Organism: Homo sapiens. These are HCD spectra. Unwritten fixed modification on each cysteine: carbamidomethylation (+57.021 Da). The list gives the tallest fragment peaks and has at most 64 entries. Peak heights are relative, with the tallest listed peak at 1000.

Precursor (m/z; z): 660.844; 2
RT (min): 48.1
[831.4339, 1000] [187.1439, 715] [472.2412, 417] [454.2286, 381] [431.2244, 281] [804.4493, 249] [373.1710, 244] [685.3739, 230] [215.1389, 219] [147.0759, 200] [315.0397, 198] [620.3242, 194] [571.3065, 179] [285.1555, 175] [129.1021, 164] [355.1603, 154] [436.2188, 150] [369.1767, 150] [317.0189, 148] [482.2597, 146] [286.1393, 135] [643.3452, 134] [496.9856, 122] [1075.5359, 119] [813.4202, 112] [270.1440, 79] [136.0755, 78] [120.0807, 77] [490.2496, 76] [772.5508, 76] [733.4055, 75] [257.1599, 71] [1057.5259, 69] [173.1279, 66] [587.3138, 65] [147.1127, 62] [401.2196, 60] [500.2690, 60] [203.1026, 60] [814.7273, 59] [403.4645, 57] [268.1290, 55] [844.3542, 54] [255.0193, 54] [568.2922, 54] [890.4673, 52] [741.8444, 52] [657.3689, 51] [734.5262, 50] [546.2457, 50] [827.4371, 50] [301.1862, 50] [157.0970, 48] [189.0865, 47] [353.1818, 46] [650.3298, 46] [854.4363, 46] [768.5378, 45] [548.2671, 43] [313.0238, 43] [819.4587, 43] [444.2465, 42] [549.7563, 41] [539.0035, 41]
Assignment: RM[Oxidation]WPYVVPEK 0.50
Measured neutral mass: 1319.673 Da
Explained peaks: [(129.1021, "y1-H2O"), (136.0755, "Y immonium"), (147.1127, "y1"), (500.2690, "y8-H2O++")]